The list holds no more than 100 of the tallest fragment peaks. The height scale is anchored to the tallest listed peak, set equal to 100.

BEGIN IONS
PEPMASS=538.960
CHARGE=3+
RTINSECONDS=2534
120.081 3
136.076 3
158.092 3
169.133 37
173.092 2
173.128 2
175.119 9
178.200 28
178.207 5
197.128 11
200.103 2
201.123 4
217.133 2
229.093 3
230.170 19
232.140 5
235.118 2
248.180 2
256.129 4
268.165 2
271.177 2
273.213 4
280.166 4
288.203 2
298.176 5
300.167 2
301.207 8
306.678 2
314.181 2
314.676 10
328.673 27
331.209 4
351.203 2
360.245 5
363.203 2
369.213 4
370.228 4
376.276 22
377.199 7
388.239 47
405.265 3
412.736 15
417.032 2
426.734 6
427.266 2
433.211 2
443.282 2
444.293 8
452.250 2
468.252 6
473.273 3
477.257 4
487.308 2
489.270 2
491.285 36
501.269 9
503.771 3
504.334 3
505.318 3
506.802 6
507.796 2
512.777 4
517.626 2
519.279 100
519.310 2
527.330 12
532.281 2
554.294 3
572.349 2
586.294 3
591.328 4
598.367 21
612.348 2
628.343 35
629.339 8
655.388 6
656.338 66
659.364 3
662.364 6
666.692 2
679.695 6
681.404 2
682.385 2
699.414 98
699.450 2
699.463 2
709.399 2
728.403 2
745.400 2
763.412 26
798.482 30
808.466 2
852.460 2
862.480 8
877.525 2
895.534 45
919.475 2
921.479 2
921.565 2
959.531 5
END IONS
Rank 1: (+229.16)-ASMHPVTAM(+15.99)LVGR (secure)
PTMs: a TMT 6/10/11-plex tag on the N-terminus and oxidation on M9; Formula: C66[13C]4H120N19[15N]O19S2; Calculated monoisotopic mass: 1613.8585 Da; Matched intensity: 79%; Bond coverage: 12 of 12; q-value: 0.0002; Organism: Mus musculus; Order not fixed by the main ion series: none
Ion assignments: 519.28 (b3), 699.41 (y7-CH4SO), 656.34 (b4), 388.24 (b2), 895.53 (y9-CH4SO), 169.13 (int PV-CO), 491.29 (a3), 628.34 (a4), 798.48 (y8-CH4SO), 328.67 (b4^2), 763.41 (y7), 598.37 (y6-CH4SO), 230.17 (cleaved tag), 527.33 (y5-CH4SO), 197.13 (int PV), 175.12 (y1), 501.27 (b3-H2O), 444.29 (y4), 862.48 (y8), 301.21 (b1), 377.20 (b5^2), 662.36 (y6), 468.25 (b7-H2O^2), 426.73 (b6^2), 959.53 (y9), 298.18 (int PVT), 232.14 (y2), 360.25 (a2), 273.21 (a1), 280.17 (int PVT-H2O), 331.21 (y3), 369.21 (int PVTA), 512.78 (b8^2), 591.33 (y5), 201.12 (int VT), 370.23 (b2-H2O), 477.26 (b7^2), 158.09 (y1-NH3), 586.29 (b9^2), 503.77 (b8-H2O^2), 235.12 (int HP), 433.21 (int TAM(+15.99)L), 173.09 (int TA), 852.46 (b6), 517.63 (p-CH4SO^3), 427.27 (y4-NH3), 745.40 (y7-H2O), 314.18 (y3-NH3), 173.13 (int VT-CO)

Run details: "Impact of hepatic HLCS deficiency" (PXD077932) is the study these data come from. This one is from Mus musculus. Experimental condition: run type: fraction series; material: liver; genotype: Hlcs floxed; time: 24 h fasted; tmt mix: eGFP-injected control and iCre-injected Hlcs liver knockout; fraction: 7. Cleaved with trypsin. Fragmentation by HCD; spectra measured on Orbitrap Fusion Lumos.